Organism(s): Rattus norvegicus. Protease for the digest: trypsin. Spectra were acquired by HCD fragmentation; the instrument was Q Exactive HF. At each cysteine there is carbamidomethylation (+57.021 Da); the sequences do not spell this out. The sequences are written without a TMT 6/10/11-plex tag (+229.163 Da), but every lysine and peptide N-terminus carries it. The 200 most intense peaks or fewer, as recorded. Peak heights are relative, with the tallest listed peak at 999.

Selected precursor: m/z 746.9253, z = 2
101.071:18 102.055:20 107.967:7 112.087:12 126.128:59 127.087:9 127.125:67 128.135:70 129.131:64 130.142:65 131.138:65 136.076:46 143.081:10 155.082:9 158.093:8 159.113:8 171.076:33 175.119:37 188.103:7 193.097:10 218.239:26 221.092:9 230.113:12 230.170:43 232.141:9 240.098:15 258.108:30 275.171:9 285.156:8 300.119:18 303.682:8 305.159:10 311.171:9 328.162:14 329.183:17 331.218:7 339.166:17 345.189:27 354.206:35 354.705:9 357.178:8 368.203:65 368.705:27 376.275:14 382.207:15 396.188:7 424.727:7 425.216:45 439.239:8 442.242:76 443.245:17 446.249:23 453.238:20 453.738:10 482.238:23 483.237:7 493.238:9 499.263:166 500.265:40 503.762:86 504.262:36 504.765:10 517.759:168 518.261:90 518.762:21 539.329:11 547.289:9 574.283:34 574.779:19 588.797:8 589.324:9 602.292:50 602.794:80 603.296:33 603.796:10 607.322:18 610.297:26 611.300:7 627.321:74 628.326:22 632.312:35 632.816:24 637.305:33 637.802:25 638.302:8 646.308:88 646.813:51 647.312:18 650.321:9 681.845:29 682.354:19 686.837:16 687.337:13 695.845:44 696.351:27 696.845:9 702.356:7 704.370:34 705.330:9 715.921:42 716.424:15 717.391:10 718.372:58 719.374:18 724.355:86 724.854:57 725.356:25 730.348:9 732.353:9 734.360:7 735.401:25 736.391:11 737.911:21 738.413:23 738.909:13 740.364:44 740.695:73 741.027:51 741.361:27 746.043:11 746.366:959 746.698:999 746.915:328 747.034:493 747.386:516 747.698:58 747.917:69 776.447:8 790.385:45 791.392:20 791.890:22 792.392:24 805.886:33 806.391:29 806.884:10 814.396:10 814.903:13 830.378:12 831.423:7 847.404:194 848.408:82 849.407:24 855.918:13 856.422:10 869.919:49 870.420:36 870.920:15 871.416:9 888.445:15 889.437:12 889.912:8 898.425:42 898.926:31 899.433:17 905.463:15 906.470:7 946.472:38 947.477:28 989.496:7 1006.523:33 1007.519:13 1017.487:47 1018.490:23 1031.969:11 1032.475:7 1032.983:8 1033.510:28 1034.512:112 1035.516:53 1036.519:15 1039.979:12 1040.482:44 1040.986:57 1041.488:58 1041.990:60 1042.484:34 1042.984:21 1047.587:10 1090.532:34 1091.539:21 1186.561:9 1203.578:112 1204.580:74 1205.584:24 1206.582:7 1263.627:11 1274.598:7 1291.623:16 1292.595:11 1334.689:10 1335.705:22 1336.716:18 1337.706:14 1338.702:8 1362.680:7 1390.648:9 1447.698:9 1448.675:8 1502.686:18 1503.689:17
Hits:
- TDTVANQGTK (90%)
Modifications: only the fixed ones; Molecular formula: C57[13C]8H111N15[15N]2O22; Calculated monoisotopic mass: 1491.8299 Da; Protein's organism: Rattus norvegicus; Measured neutral mass: 1491.836 Da; Stretches of unproven order: V4-A5, Q7-T9
Fragment annotation: 746.92 is precursor++ | 128.14 is reporter | 127.13 is reporter | 131.14 is reporter | 130.14 is reporter | 129.13 is reporter | 126.13 is reporter | 230.17 is tag ion | 446.25 is b2 | 738.41 is precursor-NH3++ | 737.91 is precursor-H2O++ | 101.07 is Q immonium | 376.28 is y1 | 738.91 is precursor-NH3++ iso1 | 814.40 is b6-NH3 | 1047.59 is y8 | 717.39 is b5 | 547.29 is b3 | 776.45 is y5 | 331.22 is b1 | 831.42 is b6